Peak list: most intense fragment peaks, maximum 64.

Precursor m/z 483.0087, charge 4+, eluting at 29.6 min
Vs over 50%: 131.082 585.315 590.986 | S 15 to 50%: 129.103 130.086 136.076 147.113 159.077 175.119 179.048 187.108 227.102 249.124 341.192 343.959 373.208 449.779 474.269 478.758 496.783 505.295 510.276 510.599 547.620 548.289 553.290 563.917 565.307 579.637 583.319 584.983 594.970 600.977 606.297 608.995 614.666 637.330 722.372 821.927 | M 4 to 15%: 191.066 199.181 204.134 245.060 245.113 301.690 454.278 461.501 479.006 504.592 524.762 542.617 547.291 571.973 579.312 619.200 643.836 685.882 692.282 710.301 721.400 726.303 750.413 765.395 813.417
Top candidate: SALKRPVEQPLGEIPEK with a calcium ion in place of two protons (+37.947 Da); the site is not settled, 90%
From protein: Gap junction alpha-8 protein (GJA8, P48165); Protein positions: 234-250; Organism: Homo sapiens; Measured neutral mass: 1928.006 Da
Assignments: 129.103 y1-H2O, 130.086 y1-NH3, 131.082 a2, 147.113 y1, 159.077 b2, 187.108 y3²⁺, 373.208 y3, 478.758 prec-NH3⁴⁺, 479.006 prec-NH3⁴⁺ isotope, 496.783 b9-NH3²⁺, 505.295 b9²⁺, 510.599 y13³⁺, 524.762 y9²⁺, 553.290 y14³⁺, 590.986 y15³⁺, 594.970 b16³⁺, 614.666 y16³⁺, 692.282 y6-H2O, 710.301 y6, 722.372 b13²⁺, 765.395 y13²⁺

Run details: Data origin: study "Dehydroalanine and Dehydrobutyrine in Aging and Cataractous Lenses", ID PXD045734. Material from Homo sapiens was analysed. Sample conditions: material: lens fiber cells; extract: urea-insoluble fraction. The digest was prepared with trypsin. For these measurements the instrument was Q Exactive and fragmentation was done by HCD.